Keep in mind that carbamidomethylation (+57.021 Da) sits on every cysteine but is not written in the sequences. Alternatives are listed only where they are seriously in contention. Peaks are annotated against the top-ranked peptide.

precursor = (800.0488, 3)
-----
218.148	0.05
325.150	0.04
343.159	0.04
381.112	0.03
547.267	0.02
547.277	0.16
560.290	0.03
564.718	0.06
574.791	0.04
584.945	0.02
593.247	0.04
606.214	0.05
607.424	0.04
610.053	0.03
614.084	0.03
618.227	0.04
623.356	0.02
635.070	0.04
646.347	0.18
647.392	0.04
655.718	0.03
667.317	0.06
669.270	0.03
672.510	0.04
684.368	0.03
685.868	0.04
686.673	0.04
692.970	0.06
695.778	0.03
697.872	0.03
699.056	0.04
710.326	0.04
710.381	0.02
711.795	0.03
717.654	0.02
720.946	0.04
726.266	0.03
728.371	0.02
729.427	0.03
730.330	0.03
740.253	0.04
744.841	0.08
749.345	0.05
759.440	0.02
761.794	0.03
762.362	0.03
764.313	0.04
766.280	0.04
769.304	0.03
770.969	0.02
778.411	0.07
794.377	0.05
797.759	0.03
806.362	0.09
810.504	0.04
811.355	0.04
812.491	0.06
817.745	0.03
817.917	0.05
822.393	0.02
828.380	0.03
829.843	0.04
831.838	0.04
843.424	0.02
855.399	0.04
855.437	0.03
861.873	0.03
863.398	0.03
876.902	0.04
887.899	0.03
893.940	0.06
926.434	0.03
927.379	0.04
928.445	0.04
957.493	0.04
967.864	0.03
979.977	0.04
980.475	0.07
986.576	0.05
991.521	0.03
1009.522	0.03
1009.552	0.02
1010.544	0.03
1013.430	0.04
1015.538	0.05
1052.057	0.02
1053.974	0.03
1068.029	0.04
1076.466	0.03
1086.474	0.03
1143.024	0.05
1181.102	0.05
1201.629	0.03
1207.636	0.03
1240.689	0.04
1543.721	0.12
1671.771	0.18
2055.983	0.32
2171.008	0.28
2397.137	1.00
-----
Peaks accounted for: none made
Best candidate: not identified
Observed mass: 2397.125 Da

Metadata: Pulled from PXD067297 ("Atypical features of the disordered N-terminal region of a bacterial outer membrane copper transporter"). Sample organism: Caulobacter vibrioides NA1000. Recorded for this sample: strain: NA1000; medium: PYE. Protein cleavage by trypsin. MS instrument: timsTOF Pro.